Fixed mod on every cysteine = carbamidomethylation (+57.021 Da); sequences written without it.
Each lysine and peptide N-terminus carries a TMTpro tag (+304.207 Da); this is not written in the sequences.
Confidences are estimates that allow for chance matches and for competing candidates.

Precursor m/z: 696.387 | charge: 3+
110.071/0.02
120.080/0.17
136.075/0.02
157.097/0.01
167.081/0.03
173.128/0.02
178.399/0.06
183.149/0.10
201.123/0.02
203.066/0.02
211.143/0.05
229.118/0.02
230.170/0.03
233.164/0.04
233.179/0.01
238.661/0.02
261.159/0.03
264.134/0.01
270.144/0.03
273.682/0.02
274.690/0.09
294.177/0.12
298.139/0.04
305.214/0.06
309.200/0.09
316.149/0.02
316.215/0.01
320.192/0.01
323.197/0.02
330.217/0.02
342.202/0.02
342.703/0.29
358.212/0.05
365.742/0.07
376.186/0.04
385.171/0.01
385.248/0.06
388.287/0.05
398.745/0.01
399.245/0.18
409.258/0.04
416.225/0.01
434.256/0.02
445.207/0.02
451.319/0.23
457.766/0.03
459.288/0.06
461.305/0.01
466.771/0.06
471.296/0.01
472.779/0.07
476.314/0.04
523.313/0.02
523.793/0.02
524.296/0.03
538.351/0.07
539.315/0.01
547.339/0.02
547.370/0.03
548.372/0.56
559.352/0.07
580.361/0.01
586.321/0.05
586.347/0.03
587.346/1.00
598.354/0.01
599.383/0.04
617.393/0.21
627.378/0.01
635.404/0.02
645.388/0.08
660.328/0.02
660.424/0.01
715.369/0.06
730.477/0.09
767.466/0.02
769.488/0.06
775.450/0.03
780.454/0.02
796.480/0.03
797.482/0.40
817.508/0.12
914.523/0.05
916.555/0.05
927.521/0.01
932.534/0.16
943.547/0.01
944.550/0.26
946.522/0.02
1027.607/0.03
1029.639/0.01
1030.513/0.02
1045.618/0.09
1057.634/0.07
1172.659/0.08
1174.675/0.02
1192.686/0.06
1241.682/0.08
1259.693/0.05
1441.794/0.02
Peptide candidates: {"PGQPLFLDSIS[+79.9663]PK": 0.99}
Mods: phosphorylation on S11 | Formula: C81[13C]14H154N17[15N]4O28P | Share of listed intensity explained: 72% | Bonds covered: 10 of 12 | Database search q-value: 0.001 | Protein match: Zinc finger protein 800 (ZNF800, Q2TB10) | Species: Homo sapiens | Neutral mass: 2086.139 Da | Order taken from the database: P1-G2, P4-L5
Peak assignments: 120.080 imm(F), 173.128 internal SI-CO, 183.149 internal PL-CO, 201.123 internal SI, 203.066 internal DS, 211.143 internal PL, 229.118 internal LD, 233.164 internal LF-CO, 261.159 internal LF, 274.690 y2^2, 298.139 internal LDS-H2O, 305.214 cleaved tag, 309.200 y3-H3PO4^2, 316.149 internal LDS, 358.212 internal PLF, 365.742 y4-H3PO4^2, 376.186 internal FLD, 409.258 y5-H3PO4^2, 451.319 y1, 459.288 b2, 466.771 y6-H3PO4^2, 471.296 internal PLFL, 523.313 y7-H3PO4^2, 548.372 y2, 559.352 a3, 586.321 internal PLFLD, 587.346 b3, 617.393 y3-H3PO4, 715.369 y3, 730.477 y4-H3PO4, 769.488 a5, 780.454 b5-NH3, 797.482 b5, 817.508 y5-H3PO4, 916.555 a6, 927.521 b6-NH3, 932.534 y6-H3PO4, 944.550 b6, 1029.639 a7, 1030.513 y6, 1045.618 y7-H3PO4, 1057.634 b7, 1172.659 b8, 1192.686 y8-H3PO4, 1241.682 b9-H2O, 1259.693 b9, 1441.794 b11-H3PO4

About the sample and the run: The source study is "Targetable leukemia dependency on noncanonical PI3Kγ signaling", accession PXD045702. The analysed material came from Homo sapiens. Experimental condition: extract: phosphopeptide enrichment (Fe-NTA). Protein cleavage by trypsin. Instrument: Orbitrap Fusion Lumos (fragmentation by HCD).